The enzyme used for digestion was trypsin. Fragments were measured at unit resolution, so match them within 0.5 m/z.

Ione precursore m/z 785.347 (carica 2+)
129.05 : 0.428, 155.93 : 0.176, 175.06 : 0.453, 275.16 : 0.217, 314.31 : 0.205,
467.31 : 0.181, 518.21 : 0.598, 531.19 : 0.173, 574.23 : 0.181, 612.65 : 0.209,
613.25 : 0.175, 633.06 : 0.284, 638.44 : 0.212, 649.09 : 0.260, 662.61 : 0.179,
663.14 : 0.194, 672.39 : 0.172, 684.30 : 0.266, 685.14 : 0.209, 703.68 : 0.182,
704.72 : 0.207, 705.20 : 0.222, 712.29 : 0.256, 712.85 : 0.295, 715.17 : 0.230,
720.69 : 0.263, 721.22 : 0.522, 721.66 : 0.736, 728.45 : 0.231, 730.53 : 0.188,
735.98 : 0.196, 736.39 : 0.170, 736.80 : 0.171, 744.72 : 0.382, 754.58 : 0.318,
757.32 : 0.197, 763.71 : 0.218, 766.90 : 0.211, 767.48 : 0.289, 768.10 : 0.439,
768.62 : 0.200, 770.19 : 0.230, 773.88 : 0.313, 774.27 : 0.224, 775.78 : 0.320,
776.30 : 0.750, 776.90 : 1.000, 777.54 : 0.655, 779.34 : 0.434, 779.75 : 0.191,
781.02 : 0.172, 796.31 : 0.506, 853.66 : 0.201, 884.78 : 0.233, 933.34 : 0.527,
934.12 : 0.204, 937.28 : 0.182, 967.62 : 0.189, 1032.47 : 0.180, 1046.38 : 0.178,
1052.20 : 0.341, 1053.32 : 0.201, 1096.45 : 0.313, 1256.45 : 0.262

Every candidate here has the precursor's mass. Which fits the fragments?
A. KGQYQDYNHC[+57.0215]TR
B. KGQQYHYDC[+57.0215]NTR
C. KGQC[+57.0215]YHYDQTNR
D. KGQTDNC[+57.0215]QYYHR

Answer: C, KGQC[+57.0215]YHYDQTNR. Tally of matched b and y ions: 5 for A, 4 for B, 13 for C and 5 for D.

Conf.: 99%
What each peak is:
| m/z | ion |
|---|---|
| 776.30 | precursor-H2O++ |
| 721.66 | y11++ |
| 518.21 | y4 |
| 933.34 | y7 |
| 796.31 | y6 |
| 175.06 | y1 |
| 1096.45 | y8 |
| 1256.45 | y9 |
| 774.27 | b6 |
| 757.32 | b6-NH3 |
| 937.28 | b7 |
| 467.31 | y7++ |